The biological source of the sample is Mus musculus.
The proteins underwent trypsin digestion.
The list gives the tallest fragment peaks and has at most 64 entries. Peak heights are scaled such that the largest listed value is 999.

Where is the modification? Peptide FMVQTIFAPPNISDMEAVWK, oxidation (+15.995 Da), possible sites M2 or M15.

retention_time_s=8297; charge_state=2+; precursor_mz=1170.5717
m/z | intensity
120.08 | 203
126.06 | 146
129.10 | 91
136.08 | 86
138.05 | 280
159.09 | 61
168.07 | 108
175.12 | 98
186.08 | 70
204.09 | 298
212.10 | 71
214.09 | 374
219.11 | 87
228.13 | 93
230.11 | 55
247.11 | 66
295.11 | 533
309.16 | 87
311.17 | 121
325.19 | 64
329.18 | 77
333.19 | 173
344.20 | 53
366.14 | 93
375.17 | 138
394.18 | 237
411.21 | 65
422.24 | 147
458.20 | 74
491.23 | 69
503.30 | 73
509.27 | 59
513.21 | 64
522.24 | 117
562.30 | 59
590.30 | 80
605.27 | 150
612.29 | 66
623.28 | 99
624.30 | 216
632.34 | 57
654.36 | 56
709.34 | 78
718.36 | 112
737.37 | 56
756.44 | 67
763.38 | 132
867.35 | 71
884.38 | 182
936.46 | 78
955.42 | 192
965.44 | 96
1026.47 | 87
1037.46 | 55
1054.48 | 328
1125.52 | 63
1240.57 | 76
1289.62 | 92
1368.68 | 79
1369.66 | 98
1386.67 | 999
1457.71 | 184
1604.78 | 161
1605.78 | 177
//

M2 is the site: FM(ox)VQTIFAPPNISDMEAVWK. A fit to b2 at 295.11, b3 at 394.18 and y12 at 1386.67 is obtained with M2 and not with M15.

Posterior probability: 99%
Peaks accounted for: F immonium at 120.08; y1-H2O at 129.10; W immonium at 159.09; PN internal at 212.10; FA internal at 219.11; VQ internal at 228.13; QT internal at 230.11; M(ox)V internal at 247.11; b2 at 295.11; PPN internal at 309.16; VQT-H2O internal at 311.17; PNI internal at 325.19; VQT internal at 329.18; y2 at 333.19; M(ox)VQ internal at 375.17; b3 at 394.18; PPNI internal at 422.24; y4 at 503.30; PPNIS internal at 509.27; b4 at 522.24; b5-H2O at 605.27; b5 at 623.28; PPNISD internal at 624.30; y5 at 632.34; b6-H2O at 718.36; y6 at 763.38; b8-H2O at 936.46; y8 at 965.44; y11 at 1289.62; y12 at 1386.67; y13 at 1457.71; y14 at 1604.78; y14 isotope at 1605.78